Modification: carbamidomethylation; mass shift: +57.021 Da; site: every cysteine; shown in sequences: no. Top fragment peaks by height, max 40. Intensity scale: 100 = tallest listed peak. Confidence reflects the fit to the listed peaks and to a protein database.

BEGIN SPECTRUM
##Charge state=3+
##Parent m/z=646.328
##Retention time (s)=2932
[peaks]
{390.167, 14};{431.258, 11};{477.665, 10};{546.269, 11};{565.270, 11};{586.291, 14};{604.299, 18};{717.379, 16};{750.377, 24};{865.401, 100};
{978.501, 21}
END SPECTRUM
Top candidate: TLM[+15.9949]ELLNQLDGFDNLGK - 90%
Calculated monoisotopic mass: 1935.9612 Da | Explained intensity: 87% | Measured neutral mass: 1935.962 Da | Order not fixed by the main ion series: T1-L5, N7-Q8, G11-D13, N14-K17
Fragment matches:
y4	431.258
y7	750.377
y8	865.401
y9	978.501
b5	604.299
b6	717.379
b5-18	586.291
int(LM[+15.9949]E)	390.167

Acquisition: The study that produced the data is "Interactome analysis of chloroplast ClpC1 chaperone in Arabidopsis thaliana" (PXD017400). Sample from Arabidopsis thaliana. Conditions of this sample: material: rosette leaf, StrepTactin affinity eluate. Enzyme used for proteolysis: trypsin. MS used: Q Exactive.